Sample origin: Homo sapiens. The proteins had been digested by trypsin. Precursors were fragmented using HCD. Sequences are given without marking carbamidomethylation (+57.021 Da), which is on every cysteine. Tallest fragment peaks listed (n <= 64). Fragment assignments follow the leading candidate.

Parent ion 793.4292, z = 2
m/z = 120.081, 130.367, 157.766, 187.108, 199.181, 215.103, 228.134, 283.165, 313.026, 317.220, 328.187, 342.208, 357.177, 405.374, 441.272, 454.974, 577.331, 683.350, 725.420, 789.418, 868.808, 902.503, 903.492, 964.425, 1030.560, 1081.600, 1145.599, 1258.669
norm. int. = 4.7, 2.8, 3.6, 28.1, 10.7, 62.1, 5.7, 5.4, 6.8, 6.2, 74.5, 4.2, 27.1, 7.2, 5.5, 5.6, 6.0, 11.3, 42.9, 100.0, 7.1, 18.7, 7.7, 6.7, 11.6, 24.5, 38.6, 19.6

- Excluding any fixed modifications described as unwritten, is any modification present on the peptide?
  Reportable modification: yes; oxidation on M11.

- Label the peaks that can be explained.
  a2	187.11
b2	215.10
y3	317.22
b3	328.19
internal IDQ	357.18
b4	441.27
y5	577.33
y7-CH4SO	725.42
y7	789.42
y8	902.50
y9	1030.56
y10	1145.60
y11	1258.67

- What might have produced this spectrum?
  DVIIDQLPDLM[Oxidation]GLK
Probability: 99%

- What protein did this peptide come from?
  Low-density lipoprotein receptor-related protein 5-like protein (LRP5L, A4QPB2), residues 197 to 210 (not unique: other genes encoding it, 1).

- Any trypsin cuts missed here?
  None.

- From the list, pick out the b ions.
  b2, b3 and b4.